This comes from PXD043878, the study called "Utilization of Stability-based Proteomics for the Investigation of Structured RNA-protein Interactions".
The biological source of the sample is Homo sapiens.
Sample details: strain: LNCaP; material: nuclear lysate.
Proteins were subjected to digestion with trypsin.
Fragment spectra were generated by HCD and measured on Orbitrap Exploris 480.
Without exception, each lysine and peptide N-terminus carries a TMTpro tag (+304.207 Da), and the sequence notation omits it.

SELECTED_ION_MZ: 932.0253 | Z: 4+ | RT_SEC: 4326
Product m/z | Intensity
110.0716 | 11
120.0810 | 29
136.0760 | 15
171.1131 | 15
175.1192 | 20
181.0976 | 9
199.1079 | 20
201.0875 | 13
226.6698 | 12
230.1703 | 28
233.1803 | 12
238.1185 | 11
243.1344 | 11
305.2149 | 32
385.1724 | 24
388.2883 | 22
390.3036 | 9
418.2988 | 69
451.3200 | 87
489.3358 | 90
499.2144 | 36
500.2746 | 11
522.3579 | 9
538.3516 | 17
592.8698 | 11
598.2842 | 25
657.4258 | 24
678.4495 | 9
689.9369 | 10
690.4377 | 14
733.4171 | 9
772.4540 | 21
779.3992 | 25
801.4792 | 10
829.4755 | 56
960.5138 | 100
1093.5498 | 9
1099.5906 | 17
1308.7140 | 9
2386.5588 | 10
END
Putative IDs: {"LAPAN(deam)GMPTGENVISVAELINAM(ox)KQVK": "90%"}
PTMs: deamidation on N5 and oxidation on M23 | Elemental formula: C145[13C]21H281N35[15N]6O49S2 | Mass error: -0.1 ppm | Matched intensity: 68% | Bonds covered: 8 of 26 | Protein's organism: Homo sapiens | Neutral mass: 3724.072 Da
Fragment assignments:
| m/z | ion |
|---|---|
| 171.1131 | int(VA) |
| 181.0976 | int(PT-H2O) |
| 199.1079 | int(PT) |
| 201.0875 | int(AE) |
| 243.1344 | int(EL) |
| 305.2149 | whole tag |
| 385.1724 | int(PTGE) |
| 390.3036 | a1 |
| 418.2988 | b1 |
| 451.3200 | y1 |
| 489.3358 | b2 |
| 499.2144 | int(PTGEN) |
| 598.2842 | int(PTGENV) |
| 657.4258 | b4 |
| 678.4495 | y3 |
| 772.4540 | b5 |
| 801.4792 | a6 |
| 829.4755 | b6 |
| 960.5138 | b7 |